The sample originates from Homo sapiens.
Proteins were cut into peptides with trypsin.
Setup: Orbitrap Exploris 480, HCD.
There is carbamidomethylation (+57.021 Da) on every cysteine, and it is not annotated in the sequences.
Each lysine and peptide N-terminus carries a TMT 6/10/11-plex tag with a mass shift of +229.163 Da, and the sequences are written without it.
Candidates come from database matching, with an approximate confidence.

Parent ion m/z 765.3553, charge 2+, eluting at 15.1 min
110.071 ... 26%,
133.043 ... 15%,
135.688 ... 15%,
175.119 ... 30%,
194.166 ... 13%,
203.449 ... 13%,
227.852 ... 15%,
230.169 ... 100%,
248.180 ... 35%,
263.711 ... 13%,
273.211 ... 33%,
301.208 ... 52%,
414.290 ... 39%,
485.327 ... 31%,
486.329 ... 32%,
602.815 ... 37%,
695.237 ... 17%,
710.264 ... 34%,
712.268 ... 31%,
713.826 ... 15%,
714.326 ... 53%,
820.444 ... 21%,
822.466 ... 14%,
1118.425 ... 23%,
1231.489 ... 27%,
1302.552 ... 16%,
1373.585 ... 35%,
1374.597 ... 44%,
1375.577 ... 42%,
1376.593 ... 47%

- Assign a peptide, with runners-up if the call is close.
    ALAYGDTNCCR | very high

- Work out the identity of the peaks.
  133.043 = imm C(cam); 175.119 = y1; 230.169 = whole tag; 273.211 = a1; 301.208 = b1; 414.290 = b2; 485.327 = b3; 710.264 = y5; 820.444 = b6

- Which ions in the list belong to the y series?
  y1 and y5.

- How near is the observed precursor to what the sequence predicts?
  The m/z should be 765.3555 in theory, so the error is -0.3 ppm.

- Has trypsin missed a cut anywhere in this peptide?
  Zero missed sites.